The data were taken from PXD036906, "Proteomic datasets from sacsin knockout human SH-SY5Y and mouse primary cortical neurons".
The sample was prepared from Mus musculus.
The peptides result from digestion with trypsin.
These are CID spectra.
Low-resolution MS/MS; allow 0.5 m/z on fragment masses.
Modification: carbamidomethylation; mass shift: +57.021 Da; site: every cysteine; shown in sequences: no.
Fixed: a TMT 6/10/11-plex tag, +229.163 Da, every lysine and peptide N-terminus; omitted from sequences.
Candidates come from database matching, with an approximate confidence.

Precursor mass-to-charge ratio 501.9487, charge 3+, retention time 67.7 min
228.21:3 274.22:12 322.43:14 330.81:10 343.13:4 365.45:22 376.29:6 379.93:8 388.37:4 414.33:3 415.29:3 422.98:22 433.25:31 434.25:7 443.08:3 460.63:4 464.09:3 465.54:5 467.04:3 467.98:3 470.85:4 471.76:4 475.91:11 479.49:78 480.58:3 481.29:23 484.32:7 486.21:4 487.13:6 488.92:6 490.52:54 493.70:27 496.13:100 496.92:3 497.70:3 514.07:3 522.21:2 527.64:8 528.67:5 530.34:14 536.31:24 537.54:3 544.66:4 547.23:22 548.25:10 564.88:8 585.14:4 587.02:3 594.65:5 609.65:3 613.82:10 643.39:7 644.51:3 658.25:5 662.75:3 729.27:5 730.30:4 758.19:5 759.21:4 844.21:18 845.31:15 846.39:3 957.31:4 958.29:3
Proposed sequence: WQNADLNGK
How sure: near certain, 99%
Mods: only the fixed ones
Calculated monoisotopic mass: 1502.8247 Da
Matched intensity: 53%
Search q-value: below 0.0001
Protein: Insulin-degrading enzyme (Ide, Q9JHR7)
Residues: 513-521
Measured neutral mass: 1502.824 Da
Order not fixed by the main ion series: W1-N3
Assignments:
  376.29 y1
  433.25 y2
  547.23 y3
  274.22 y3 2+
  330.81 y4 2+
  658.25 b3
  729.27 b4
  365.45 b4 2+
  844.21 b5
  422.98 b5 2+
  957.31 b6
  479.49 b6 2+
  564.88 b8 2+
  530.34 y3-NH3
  496.13 prec-H2O 3+
  434.25 y2 isotope
  548.25 y3 isotope
  958.29 b6 isotope